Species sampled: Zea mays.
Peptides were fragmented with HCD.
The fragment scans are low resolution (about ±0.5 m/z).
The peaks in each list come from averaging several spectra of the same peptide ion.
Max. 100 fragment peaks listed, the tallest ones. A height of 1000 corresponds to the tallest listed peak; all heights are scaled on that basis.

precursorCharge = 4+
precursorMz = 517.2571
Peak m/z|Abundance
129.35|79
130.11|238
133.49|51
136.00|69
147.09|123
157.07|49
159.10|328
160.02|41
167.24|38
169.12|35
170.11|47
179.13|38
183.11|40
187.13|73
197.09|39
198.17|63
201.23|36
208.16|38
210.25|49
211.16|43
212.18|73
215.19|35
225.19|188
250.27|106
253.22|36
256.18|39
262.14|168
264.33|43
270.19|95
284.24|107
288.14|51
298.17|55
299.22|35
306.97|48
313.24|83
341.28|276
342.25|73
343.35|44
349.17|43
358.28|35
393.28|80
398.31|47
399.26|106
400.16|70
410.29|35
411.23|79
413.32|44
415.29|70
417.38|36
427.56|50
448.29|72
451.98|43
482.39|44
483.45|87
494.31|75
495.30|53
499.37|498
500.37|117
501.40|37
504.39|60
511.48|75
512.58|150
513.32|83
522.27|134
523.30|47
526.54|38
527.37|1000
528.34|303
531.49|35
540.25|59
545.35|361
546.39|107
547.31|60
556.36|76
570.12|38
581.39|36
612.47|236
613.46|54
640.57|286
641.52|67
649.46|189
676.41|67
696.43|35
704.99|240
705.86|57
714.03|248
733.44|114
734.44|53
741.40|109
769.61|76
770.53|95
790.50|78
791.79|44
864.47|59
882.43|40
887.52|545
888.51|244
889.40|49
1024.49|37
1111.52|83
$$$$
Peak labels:
y1: 147.09
y2: 262.14
y3: 448.29
y4: 545.35
y5: 676.41
y6: 790.50
y7: 887.52
y8: 1024.49
y9: 1111.52
y9(2+): 556.36
y10(2+): 649.46
y11(2+): 714.03
y12(2+): 770.53
b2: 270.19
b3: 341.28
b4: 527.37
b6: 769.61
b8(2+): 522.27
y1-NH3: 130.11
y11-H2O(2+): 704.99
a3: 313.24
a4: 499.37
a5: 612.47
a6: 741.40
b5 or y10-H2O(2+): 640.57
W immonium: 159.10
b4 isotope: 528.34
y4 isotope: 546.39
y7 isotope: 888.51
ID: RIAWIEWSHPNMPWDK
Estimated probability: 99%
Mods: none
Molecular formula: C97H136N26O23S
Calculated monoisotopic mass: 2064.9992 Da
Share of listed intensity explained: 61%
Residues the ladder does not order: R1-I2